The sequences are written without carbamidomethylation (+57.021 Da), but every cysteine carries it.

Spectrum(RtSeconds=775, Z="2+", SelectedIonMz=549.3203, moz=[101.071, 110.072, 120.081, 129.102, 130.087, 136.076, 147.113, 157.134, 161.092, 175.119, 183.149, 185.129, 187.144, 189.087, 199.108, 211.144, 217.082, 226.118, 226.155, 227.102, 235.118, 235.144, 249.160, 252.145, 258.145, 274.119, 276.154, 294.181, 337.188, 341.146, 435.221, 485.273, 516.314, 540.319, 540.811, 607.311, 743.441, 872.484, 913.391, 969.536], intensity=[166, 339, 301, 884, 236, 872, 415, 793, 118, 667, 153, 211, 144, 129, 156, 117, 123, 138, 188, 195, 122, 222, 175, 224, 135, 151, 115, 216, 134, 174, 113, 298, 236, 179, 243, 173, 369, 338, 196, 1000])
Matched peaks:
| m/z | ion |
|---|---|
| 175.119 | y1 |
| 516.314 | y4 |
| 743.441 | y6 |
| 872.484 | y7 |
| 969.536 | y8 |
| 485.273 | y8 2+ |
| 226.155 | b2 |
| 337.188 | b3-H2O |
| 226.118 | b4-H2O 2+ |
| 540.319 | parent-H2O 2+ |
| 540.811 | parent-NH3 2+ |
| 341.146 | PEN internal |
Shortlist:
1. KPENILLDR [almost certain]
Modified residues: none | Molecular formula: C48H84N14O15 | Monoisotopic mass: 1096.6241 Da | Precursor error: +1.8 ppm | Backbone bonds with an ion: 5 of 8 | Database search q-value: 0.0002 | Specificity: one end was not made by the enzyme | Order taken from the database: N4-I5, L6-D8

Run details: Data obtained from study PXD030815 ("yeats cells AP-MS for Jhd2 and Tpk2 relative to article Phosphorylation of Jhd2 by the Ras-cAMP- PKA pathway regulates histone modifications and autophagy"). Organism(s): Saccharomyces cerevisiae. Recorded for this sample: material: affinity-purified protein complexes from cell lysate; medium: YPD rich medium; time: grown to OD600 1.0; extract: anti-FLAG or IgG bead affinity purification, on-bead trypsin digest. Digest: trypsin. Instrument = Q Exactive HF; fragmentation = HCD.